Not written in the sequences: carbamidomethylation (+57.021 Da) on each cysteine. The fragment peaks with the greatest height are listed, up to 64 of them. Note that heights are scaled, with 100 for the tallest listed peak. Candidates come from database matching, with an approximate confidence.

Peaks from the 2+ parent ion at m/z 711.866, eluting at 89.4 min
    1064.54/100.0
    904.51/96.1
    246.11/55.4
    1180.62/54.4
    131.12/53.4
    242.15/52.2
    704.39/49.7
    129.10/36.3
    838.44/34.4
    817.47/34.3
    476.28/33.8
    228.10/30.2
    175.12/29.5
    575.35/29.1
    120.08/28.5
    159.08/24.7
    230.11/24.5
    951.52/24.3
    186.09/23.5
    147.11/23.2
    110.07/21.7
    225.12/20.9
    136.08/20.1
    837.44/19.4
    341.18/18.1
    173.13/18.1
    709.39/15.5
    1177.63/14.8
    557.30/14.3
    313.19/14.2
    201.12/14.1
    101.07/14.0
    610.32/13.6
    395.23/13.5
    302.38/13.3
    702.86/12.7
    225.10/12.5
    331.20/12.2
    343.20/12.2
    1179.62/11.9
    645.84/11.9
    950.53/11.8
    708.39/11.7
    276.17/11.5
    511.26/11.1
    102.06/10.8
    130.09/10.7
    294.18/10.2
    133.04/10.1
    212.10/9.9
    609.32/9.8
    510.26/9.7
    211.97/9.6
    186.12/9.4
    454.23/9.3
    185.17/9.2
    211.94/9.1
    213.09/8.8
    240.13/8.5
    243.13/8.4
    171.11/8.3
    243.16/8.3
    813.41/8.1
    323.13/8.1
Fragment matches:
ion	m/z
y1	175.12
y2	276.17
y4	476.28
y5	575.35
y6	704.39
y7	817.47
y8	904.51
y9	1064.54
y10	1177.63
b2	159.08
b3	246.11
b3-H2O	228.10
b4-H2O	341.18
prec-H2O^2	702.86
imm. E	102.06
imm. C(cam)	133.04
Interpretation: TGSLCSLEVSITR 99%
Mods: only the fixed ones; Calculated monoisotopic mass: 1421.7184 Da; Matched intensity: 41%; Cleavages seen: 10 of 12; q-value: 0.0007; Measured neutral mass: 1421.717 Da

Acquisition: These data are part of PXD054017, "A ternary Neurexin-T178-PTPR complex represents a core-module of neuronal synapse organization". Organisms in this study: Mus musculus and Rattus norvegicus. Recorded for this sample: material: brain membrane fraction; treatment: none (input membranes); method: Q Exactive HF-X, HCD top25. Digestion of the proteins employed trypsin. The technique used to fragment the peptides was HCD.